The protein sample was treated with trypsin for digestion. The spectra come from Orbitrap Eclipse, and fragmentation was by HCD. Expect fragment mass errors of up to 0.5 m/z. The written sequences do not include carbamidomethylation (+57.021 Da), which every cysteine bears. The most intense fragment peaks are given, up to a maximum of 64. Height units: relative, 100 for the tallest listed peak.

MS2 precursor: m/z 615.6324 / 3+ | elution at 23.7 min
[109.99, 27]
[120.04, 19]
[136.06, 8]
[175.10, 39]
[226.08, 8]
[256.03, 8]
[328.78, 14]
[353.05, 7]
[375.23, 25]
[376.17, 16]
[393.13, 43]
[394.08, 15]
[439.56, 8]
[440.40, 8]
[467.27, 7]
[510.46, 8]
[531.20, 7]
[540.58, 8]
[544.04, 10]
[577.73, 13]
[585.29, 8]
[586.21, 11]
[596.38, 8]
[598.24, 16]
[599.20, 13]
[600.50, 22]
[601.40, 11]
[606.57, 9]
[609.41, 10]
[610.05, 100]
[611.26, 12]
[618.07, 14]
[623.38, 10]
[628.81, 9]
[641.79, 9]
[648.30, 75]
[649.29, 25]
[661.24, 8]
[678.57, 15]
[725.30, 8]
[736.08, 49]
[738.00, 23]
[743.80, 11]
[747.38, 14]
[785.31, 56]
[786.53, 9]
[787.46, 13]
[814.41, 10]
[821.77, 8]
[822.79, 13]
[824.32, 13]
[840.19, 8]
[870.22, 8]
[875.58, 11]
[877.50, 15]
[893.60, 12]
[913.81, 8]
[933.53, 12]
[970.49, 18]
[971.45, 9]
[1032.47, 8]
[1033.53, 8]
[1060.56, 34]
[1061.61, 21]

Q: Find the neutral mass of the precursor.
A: 1843.875 Da, which is the difference m/z − 1.00728 multiplied by 3.

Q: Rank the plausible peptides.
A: RLVACFQGQHGTDAER 99%

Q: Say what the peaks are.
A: imm H = 109.99, imm F = 120.04, y_1+ = 175.10, y_3+ = 375.23, y_7++ = 393.13, b_9++ = 531.20, y_11++ = 623.38, y_6+ = 648.30, y_6+ isotope = 649.29, b_12++ = 678.57, b_13++ = 736.08, b_6+ = 747.38, y_7+ = 785.31, b_7+ = 875.58, y_9+ = 970.49, y_9+ isotope = 971.45, b_9+ = 1060.56, b_9+ isotope = 1061.61